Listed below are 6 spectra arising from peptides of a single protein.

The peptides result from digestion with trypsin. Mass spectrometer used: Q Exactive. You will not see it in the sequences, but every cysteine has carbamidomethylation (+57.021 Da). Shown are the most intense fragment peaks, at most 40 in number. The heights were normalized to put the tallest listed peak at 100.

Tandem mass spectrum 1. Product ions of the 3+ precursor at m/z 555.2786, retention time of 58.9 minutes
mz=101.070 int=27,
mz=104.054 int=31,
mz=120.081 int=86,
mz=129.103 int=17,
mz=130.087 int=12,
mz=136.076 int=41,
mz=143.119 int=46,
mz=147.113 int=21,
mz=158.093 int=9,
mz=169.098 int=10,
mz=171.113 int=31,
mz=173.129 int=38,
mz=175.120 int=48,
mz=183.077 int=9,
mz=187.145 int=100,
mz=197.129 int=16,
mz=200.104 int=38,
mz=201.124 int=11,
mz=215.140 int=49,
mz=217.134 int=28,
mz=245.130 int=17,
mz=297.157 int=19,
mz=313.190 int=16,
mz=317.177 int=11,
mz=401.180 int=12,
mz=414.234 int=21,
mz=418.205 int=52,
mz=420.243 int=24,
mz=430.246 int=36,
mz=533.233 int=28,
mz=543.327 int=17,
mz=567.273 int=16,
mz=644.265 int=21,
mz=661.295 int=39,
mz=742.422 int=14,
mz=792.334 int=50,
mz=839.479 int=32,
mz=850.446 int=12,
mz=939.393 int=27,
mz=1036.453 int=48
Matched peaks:
- 175.120: y1 +R
- 418.205: y3 +QD
- 533.233: y4 +D
- 661.295: y5 +Q
- 792.334: y6 +M
- 939.393: y7 +F
- 1036.453: y8 +P
- 215.140: b2 +TL
- 414.234: b4 +AQ
- 158.093: y1-NH3
- 401.180: y3-NH3
- 644.265: y5-NH3
- 197.129: b2-H2O
- 187.145: a2
- 200.104: int(AQ)
- 217.134: int(PF-CO)
- 245.130: int(PF)
- 313.190: int(LAQ)
- 101.070: Q immonium
- 104.054: M immonium
- 120.081: F immonium
Suggested sequence: TLAQLTPFMQDQDR
Confidence in the match: firm
Competing matches: n/a
Probable second peptide in the scan: GLTPAQLPWK (2+), giving y1 147.113, b2 171.113, y3 430.246, y4 543.327, y6 742.422, y7 839.479

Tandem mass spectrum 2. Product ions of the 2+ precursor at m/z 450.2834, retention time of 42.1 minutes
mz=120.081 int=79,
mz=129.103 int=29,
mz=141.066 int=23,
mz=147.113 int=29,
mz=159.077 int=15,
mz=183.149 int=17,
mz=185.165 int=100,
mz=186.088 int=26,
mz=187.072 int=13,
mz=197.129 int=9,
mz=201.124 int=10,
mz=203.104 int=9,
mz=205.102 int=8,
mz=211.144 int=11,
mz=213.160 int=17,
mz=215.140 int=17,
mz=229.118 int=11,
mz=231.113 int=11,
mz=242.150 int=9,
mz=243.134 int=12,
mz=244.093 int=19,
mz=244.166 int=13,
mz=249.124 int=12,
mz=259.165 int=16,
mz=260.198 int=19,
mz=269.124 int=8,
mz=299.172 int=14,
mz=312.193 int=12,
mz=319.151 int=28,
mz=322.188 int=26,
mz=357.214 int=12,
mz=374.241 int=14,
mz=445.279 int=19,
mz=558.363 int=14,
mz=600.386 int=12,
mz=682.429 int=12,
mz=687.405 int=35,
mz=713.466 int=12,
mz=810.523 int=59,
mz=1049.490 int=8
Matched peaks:
- 147.113: y1 +K
- 260.198: y2 +L
- 374.241: y3 +N
- 445.279: y4 +A
- 558.363: y5 +L
- 687.405: y6 +E
- 213.160: b2 +LV
- 129.103: y1-H2O
- 357.214: y3-NH3
- 185.165: a2
- 299.172: int(LAN)
Suggested sequence: LVELANLK
Confidence in the match: firm
Competing matches: n/a
Probable second peptide in the scan: ADGAIIPLSRPLK (3+), giving b2 187.072, b3 244.093, y5 600.386, y6 713.466, y7 810.523

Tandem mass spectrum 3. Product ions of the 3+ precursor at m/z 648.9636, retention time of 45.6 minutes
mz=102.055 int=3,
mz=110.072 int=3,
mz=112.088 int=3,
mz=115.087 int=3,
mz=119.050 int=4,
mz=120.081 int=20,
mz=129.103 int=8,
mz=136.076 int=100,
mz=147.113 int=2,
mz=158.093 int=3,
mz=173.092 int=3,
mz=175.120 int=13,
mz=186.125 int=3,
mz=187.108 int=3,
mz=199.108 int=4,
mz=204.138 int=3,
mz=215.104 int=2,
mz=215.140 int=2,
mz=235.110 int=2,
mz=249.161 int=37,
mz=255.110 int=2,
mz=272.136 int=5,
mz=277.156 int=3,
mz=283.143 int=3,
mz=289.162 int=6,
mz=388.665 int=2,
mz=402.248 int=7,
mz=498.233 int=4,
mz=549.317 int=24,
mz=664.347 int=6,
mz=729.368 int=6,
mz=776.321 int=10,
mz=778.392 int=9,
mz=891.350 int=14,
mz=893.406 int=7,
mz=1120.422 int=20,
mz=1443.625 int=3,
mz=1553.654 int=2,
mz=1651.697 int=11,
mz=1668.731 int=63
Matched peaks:
- 175.120: y1 +R
- 289.162: y2 +N
- 402.248: y3 +L
- 549.317: y4 +F
- 664.347: y5 +D
- 778.392: y6 +N
- 893.406: y7 +D
- 1668.731: y13
- 277.156: b2 +YL
- 158.093: y1-NH3
- 272.136: y2-NH3
- 1553.654: y12-H2O
- 1651.697: y13-NH3
- 249.161: a2
- 498.233: int(PERD)
- 776.321: int(PERDYD)
- 102.055: E immonium
- 112.088: R-NH3 immonium
- 120.081: F immonium
- 136.076: Y immonium
Suggested sequence: YLPERDYDDNDFLNR
Confidence in the match: firm
Competing matches: n/a

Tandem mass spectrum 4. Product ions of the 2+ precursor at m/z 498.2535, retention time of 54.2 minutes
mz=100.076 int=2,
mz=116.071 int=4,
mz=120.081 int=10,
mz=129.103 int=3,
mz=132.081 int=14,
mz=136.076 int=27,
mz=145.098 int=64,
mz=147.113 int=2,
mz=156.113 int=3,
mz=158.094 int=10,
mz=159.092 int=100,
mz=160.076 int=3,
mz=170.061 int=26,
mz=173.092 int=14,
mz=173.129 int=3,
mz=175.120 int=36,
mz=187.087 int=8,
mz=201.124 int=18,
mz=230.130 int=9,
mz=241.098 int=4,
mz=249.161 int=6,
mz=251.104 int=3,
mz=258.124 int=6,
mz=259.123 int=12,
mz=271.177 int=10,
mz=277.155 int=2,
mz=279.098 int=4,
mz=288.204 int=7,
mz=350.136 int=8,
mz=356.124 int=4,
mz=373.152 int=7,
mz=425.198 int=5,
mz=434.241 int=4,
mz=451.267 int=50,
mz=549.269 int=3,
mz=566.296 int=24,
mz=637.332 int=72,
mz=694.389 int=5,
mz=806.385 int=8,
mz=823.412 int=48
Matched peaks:
- 175.120: y1 +R
- 288.204: y2 +L
- 451.267: y3 +Y
- 566.296: y4 +D
- 637.332: y5 +A
- 823.412: y6 +W
- 173.092: b2 +TA
- 158.094: y1-NH3
- 271.177: y2-NH3
- 434.241: y3-NH3
- 549.269: y4-NH3
- 806.385: y6-NH3
- 145.098: a2
- 230.130: int(AW-CO)
- 249.161: int(YL-CO)
- 251.104: int(DY-CO)
- 258.124: int(AW)
- 277.155: int(YL)
- 279.098: int(DY)
- 350.136: int(ADY)
- 373.152: int(WAD)
- 136.076: Y immonium
- 159.092: W immonium
Suggested sequence: TAWADYLR
Confidence in the match: firm
Competing matches: n/a

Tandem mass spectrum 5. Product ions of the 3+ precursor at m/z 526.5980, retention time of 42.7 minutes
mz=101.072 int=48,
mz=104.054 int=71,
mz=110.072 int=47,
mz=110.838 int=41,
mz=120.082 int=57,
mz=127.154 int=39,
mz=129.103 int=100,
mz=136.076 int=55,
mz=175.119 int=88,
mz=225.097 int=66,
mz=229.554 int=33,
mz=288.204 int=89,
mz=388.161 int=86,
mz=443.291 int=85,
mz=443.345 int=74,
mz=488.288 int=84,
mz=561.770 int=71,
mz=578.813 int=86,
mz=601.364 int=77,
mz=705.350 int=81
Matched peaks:
- 175.119: y1 +R
- 288.204: y2 +I
- 488.288: y4 +AE
- 601.364: y5 +L
- 225.097: b2 +SH
- 388.161: b3 +Y
- 101.072: Q immonium
- 104.054: M immonium
- 110.072: H immonium
- 136.076: Y immonium
Suggested sequence: SHYQTMQTLAEIR
Confidence in the match: firm
Competing matches: n/a

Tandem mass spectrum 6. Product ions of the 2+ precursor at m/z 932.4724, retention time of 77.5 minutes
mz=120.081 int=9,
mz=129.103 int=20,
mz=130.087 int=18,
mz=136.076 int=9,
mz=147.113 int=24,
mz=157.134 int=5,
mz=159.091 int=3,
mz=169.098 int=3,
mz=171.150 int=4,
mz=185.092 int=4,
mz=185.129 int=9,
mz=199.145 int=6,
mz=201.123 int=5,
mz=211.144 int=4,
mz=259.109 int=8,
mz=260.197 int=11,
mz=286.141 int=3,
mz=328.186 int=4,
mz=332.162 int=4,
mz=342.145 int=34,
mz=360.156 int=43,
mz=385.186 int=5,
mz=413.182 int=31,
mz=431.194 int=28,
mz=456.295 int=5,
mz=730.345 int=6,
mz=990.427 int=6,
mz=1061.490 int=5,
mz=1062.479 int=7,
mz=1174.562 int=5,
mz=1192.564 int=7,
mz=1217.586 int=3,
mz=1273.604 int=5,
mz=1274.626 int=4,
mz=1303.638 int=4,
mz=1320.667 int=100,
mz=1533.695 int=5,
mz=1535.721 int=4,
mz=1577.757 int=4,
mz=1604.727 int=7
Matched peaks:
- 147.113: y1 +K
- 260.197: y2 +L
- 1320.667: y11
- 259.109: b2 +[-17.0265]-QF
- 360.156: b3 +T
- 431.194: b4 +A
- 1533.695: b13
- 1604.727: b14 +A
- 129.103: y1-H2O
- 130.087: y1-NH3
- 1303.638: y11-NH3
- 342.145: b3-H2O
- 413.182: b4-H2O
- 332.162: a3
- 157.134: int(AL-CO)
- 185.129: int(AL)
- 211.144: int(LP)
- 120.081: F immonium
- 136.076: Y immonium
Suggested sequence: [-17.0265]-QFTALPYTRPDMEALK
Confidence in the match: firm
Competing matches: n/a

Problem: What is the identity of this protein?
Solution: M3 family oligoendopeptidase (HMPREF9195_00011, A0AA87THH3, Treponema medium).

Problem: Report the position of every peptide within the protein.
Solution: QFTALPYTRPDMEALK (8-23), SHYQTMQTLAEIR (54-66), TLAQLTPFMQDQDR (164-177), YLPERDYDDNDFLNR (462-476), TAWADYLR (516-523), LVELANLK (536-543).

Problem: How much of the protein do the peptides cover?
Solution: In residues: 74 of 570, or 13%.